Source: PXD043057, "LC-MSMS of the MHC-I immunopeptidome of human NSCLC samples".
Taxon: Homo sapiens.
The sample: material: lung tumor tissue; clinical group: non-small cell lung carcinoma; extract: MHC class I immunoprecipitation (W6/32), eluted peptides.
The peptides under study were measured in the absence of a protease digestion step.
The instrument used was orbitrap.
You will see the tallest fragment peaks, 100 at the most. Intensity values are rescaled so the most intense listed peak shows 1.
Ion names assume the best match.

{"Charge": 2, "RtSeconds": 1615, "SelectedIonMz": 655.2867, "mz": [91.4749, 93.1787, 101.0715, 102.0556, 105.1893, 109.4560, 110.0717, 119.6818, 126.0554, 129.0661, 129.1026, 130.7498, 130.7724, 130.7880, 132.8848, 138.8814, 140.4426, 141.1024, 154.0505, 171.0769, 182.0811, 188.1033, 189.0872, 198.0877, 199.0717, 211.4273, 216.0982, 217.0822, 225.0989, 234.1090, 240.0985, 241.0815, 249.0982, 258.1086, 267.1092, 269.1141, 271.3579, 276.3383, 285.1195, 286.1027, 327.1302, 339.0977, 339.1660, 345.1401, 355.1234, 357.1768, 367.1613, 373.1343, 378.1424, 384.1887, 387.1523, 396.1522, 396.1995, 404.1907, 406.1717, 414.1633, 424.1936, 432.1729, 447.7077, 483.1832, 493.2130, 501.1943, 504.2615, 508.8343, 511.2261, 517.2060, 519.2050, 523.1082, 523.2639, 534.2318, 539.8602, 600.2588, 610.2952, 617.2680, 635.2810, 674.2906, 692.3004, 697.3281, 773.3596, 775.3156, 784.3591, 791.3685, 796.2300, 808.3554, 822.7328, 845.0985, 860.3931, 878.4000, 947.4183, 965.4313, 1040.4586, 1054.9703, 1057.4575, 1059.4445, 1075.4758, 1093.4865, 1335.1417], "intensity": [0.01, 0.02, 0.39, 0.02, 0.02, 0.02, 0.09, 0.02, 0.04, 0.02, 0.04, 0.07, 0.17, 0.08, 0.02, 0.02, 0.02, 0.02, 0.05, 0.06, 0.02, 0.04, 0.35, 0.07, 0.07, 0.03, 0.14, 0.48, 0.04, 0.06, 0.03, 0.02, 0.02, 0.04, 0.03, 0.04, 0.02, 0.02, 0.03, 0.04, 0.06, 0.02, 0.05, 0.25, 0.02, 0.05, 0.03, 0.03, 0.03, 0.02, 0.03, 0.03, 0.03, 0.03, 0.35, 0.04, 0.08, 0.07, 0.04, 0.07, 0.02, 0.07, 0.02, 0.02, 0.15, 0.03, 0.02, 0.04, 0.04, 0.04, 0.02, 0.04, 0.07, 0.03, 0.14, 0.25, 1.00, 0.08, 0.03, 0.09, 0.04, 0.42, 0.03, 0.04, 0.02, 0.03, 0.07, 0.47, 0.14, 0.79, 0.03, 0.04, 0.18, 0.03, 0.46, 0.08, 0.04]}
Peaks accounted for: 182.08 = y1, 269.11 = y2, 406.17 = y3, 534.23 = y4, 635.28 = y5, 692.30 = y6, 791.37 = y7, 878.40 = y8, 965.43 = y9, 1093.49 = y10, 217.08 = b2, 345.14 = b3, 432.17 = b4, 519.21 = b5, 517.21 = y4-NH3, 617.27 = y5-H2O, 674.29 = y6-H2O, 773.36 = y7-H2O, 860.39 = y8-H2O, 947.42 = y9-H2O, 1075.48 = y10-H2O, 199.07 = b2-H2O, 327.13 = b3-H2O, 414.16 = b4-H2O, 501.19 = b5-H2O, 600.26 = b6-H2O, 189.09 = a2, 188.10 = internal QS-CO, 198.09 = internal QS-H2O, 216.10 = internal QS, 225.10 = internal HS, 240.10 = internal EQ-H2O, 258.11 = internal EQ, 424.19 = internal GTQH, 101.07 = Imm-Q, 102.06 = Imm-E, 110.07 = Imm-H
Peptide: SEQSSVGTQHSY (99%)
Formula: C53H80N16O23
Monoisotopic mass: 1308.5582 Da
Intensity explained: 73%
Bond coverage: 10 of 11
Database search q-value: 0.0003
Protein: Plastin-2 (LCP1, P13796)
Protein positions: 107-118
Residues whose order the peaks leave open: S1-E2